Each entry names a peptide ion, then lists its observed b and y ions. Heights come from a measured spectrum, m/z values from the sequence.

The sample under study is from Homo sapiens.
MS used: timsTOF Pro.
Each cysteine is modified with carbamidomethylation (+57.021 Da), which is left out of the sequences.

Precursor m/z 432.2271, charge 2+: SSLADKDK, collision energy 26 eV
262.140 [11] = y2
474.219 [58] = b5
505.262 [42] = y4
576.299 [56] = y5
602.314 [39] = b6
689.383 [100] = y6
776.415 [10] = y7

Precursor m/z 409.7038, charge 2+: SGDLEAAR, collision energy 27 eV
246.156 [89] = y2
317.193 [68] = y3
446.236 [100] = y4
559.320 [56] = y5
674.347 [64] = y6
731.368 [73] = y7

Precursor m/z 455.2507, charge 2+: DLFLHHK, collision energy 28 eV
284.172 [76] = y2
376.187 [12] = b3
421.231 [52] = y3
534.315 [43] = y4
681.383 [100] = y5

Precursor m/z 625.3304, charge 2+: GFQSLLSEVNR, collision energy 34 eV
289.162 [53] = y2
333.156 [69] = b3
517.273 [28] = y4
604.305 [56] = y5
717.389 [100] = y6
830.473 [93] = y7
917.505 [88] = y8
1045.564 [19] = y9